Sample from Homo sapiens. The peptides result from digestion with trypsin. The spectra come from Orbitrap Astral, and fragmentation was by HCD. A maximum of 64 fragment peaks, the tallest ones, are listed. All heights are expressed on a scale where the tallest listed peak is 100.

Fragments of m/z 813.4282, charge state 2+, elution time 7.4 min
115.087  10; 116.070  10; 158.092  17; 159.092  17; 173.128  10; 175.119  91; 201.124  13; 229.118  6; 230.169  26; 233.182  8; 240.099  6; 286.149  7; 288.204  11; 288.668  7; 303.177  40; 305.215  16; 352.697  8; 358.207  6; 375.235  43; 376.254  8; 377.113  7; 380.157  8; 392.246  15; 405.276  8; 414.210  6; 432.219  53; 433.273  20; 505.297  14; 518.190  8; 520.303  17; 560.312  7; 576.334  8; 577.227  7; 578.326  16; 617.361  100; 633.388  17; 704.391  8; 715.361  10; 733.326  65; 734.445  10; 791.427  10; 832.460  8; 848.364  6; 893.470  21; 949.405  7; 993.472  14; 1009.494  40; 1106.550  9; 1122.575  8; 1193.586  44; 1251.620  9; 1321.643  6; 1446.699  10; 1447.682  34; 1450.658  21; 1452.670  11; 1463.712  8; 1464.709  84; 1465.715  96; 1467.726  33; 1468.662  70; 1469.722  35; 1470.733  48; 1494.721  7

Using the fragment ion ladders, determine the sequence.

Precursor record: m/z 813.4282 | charge 2+ | neutral mass 1624.842 Da.

y ladder from the C-terminus, baseline water + proton = 19.018:
y1 175.119: +156.101 = R
y2 288.204: +113.085 = L/I
y3 375.235: +87.031 = S
y5 617.361: +242.126 = a gap that may be E + L/I (this step gives no order)
y 993.472: +376.111 = unidentified residues
y 1106.550: +113.078 = L/I
y 1193.586: +87.036 = S
What is left from the last y ion to MH+: 432.26 = Q with the terminal +304.21

Stepping through the b ions from the N-terminus, beginning from a proton (1.007):
b1 433.273: +432.266 = Q with the terminal +304.21
b2 520.303: +87.030 = S
b3 633.388: +113.085 = L/I
b 1009.494: +376.106 = unidentified residues
b 1122.575: +113.081 = L/I
b 1251.620: +129.045 = E
Subtract the last b ion from the whole peptide (MH+, less water): 356.22 = unidentified residues

Sequence with mass gaps: [TMTpro]-QSL[gap 376.106]LESLR. Each L may be isoleucine.

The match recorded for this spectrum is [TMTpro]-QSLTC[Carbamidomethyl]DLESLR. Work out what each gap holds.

376.106: TC[Carbamidomethyl]D, 376.105 by calculation
The peptide's calculated mass is 1624.842 Da.

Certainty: 0.99
Annotation:
158.092	y1-NH3
175.119	y1
288.204	y2
305.215	intact tag
358.207	y3-NH3
375.235	y3
377.113	int(TC[Carbamidomethyl]D)
405.276	a1
433.273	b1
518.190	int(C[Carbamidomethyl]DLE)
520.303	b2
617.361	y5
633.388	b3
715.361	y6-NH3
993.472	y8
1009.494	b6
1106.550	y9
1122.575	b7
1193.586	y10
1251.620	b8